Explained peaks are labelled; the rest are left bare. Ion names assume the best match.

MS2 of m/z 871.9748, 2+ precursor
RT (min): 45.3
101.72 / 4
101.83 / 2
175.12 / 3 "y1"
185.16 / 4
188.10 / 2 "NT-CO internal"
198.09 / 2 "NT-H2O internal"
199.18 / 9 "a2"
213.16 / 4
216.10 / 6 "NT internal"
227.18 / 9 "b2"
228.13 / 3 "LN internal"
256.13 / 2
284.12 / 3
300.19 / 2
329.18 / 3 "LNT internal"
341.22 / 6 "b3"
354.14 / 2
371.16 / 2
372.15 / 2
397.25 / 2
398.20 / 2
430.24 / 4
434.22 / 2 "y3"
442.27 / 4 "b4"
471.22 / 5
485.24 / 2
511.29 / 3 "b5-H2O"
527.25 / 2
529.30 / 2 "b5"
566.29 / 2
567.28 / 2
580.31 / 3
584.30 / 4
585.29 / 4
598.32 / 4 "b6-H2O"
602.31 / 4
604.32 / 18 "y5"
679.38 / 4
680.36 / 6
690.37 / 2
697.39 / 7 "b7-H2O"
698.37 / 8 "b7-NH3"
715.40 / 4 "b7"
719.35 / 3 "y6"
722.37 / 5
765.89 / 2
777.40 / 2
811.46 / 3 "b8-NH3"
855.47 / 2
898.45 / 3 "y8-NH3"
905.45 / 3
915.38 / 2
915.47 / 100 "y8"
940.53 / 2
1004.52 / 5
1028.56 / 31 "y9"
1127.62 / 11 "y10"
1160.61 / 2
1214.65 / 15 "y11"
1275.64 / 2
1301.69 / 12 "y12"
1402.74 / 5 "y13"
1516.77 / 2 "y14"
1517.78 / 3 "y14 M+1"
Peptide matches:
1) ILNTSSVIPVDGLC(cam)VR | almost certain
Modified residues: carbamidomethylation on C14
Formula: C75H131N21O24S
Precursor error: -2.6 ppm
Bonds covered: 11 of 15
Precursor neutral mass: 1741.935 Da
Order taken from the database: P9-V10, G12-L13, C14-V15
Likely interfering peptide: VISPADGVVQSIM(ox)PWK [z=2] - 213.16 = b2; 300.19 = b3; 397.25 = b4; 430.24 = y3; 777.40 = y6; 905.45 = y7; 1004.52 = y8; 1160.61 = y10; 1275.64 = y11

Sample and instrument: The proteins were cleaved with trypsin. The fragmentation method was HCD, and the measurements were made on Orbitrap Exploris 480.